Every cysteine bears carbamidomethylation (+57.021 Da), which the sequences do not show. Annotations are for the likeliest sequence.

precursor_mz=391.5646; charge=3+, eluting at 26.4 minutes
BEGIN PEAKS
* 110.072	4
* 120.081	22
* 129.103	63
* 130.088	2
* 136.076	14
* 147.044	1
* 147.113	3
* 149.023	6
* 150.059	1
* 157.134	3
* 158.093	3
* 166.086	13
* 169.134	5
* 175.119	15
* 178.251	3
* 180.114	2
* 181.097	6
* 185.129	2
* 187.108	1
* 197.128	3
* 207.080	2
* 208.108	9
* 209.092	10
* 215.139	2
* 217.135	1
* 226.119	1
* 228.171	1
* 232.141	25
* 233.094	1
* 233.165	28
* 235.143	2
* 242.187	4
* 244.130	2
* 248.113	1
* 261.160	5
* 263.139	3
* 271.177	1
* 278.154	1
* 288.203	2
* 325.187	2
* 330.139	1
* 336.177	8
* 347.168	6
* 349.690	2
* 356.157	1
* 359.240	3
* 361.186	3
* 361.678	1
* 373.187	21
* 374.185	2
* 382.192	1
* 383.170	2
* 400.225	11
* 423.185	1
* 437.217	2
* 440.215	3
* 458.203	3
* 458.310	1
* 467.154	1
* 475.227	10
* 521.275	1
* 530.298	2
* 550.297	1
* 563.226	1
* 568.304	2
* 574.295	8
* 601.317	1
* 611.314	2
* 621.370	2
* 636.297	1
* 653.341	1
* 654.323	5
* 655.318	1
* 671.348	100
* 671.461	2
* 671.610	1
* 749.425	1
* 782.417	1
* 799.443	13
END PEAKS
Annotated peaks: 120.081 (imm(F)) | 158.093 (y1-NH3) | 169.134 (int PV-CO) | 175.119 (y1) | 197.128 (int PV) | 232.141 (y2) | 233.165 (a2) | 242.187 (int IK) | 261.160 (b2) | 325.187 (int PVQ) | 330.139 (y3-NH3) | 336.177 (y6++) | 347.168 (y3) | 400.225 (y7++) | 440.215 (int PVQD) | 458.203 (y4-NH3) | 475.227 (y4) | 530.298 (y9++) | 574.295 (y5) | 653.341 (y6-H2O) | 654.323 (y6-NH3) | 671.348 (y6) | 782.417 (y7-NH3) | 799.443 (y7)
Leading candidate: IFIKPVQDGR
P(correct): 99%
PTMs: none | Monoisotopic mass: 1171.6713 Da | Error: +0.5 ppm | Cleavages seen: 9 of 9 | Neutral mass: 1171.672 Da

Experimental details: Sample from Moorella thermoacetica ATCC 39073. Conditions of this sample: strain: ATCC 39073. Digested with trypsin. Spectra were acquired by HCD fragmentation; the instrument was Orbitrap Fusion Lumos.